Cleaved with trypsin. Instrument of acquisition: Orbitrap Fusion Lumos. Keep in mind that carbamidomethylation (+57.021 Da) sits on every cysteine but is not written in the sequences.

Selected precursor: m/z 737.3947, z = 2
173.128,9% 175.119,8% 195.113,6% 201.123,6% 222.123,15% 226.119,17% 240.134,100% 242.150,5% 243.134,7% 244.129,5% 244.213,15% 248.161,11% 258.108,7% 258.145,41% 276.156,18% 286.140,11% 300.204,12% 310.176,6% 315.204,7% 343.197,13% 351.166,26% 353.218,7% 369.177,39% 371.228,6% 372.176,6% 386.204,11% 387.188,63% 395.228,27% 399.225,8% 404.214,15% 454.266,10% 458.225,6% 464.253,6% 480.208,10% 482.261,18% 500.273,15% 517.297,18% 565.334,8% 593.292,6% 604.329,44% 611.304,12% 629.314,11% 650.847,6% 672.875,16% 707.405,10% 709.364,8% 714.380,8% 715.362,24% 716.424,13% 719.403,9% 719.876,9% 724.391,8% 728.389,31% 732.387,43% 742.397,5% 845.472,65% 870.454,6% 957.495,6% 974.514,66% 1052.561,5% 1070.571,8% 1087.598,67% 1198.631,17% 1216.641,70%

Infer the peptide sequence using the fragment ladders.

The neutral mass is 1472.775 Da for the 2+ precursor at m/z 737.3947.

Start at 19.018 (water plus a proton) and follow the y series from the C-terminus:
y2 276.156: +257.138 = a gap consistent with E + K, or R + T
y3 404.214: +128.058 = Q
y4 517.297: +113.083 = L/I
y5 604.329: +87.032 = S
y6 732.387: +128.058 = Q
y7 845.472: +113.085 = L/I
y8 974.514: +129.042 = E
y9 1087.598: +113.084 = L/I
y10 1216.641: +129.043 = E
Step from the final y ion to the whole peptide (MH+): 257.14 = a gap consistent with E + K, or R + T

b ladder, read from the N-terminal end, beginning with a proton (1.007):
b2 258.145: +257.138 = a gap consistent with E + K, or R + T
b3 387.188: +129.043 = E
b4 500.273: +113.085 = L/I
b5 629.314: +129.041 = E
b6 742.397: +113.083 = L/I
b7 870.454: +128.057 = Q
b8 957.495: +87.041 = S
b9 1070.571: +113.076 = L/I
b10 1198.631: +128.060 = Q
Gap from the last b ion to MH+ - H2O: 257.14 = a gap consistent with E + K, or R + T

Combined: [257.138]ELELQSLQ[257.138]. These steps give only the mass of each gap. L stands for leucine or isoleucine, which have the same mass.

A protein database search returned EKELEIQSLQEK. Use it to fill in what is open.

The gap of 257.138 is EK, calculated 257.138.
The gap of 257.138 is EK, calculated 257.138.
Peptide mass: 1472.772 Da (calculated).

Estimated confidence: near certain, 99%
Peak annotations: 173.128 is internal SL-CO; 201.123 is internal SL; 240.134 is b2-H2O+; 242.150 is internal IQ; 243.134 is internal EL; 258.108 is internal QE; 258.145 is b2+; 276.156 is y2+; 353.218 is internal KEL-H2O; 369.177 is b3-H2O+; 371.228 is internal KEL; 372.176 is internal ELE; 386.204 is y3-H2O+; 387.188 is b3+; 404.214 is y3+; 458.225 is internal EIQS; 482.261 is b4-H2O+; 500.273 is b4+; 517.297 is y4+; 604.329 is y5+; 611.304 is b5-H2O+; 629.314 is b5+; 672.875 is y11++; 714.380 is y6-H2O+; 715.362 is y6-NH3+; 724.391 is b6-H2O+; 728.389 is precursor-H2O++; 732.387 is y6+; 742.397 is b6+; 845.472 is y7+; 870.454 is b7+; 957.495 is b8+; 974.514 is y8+; 1052.561 is b9-H2O+; 1070.571 is b9+; 1087.598 is y9+; 1198.631 is b10+; 1216.641 is y10+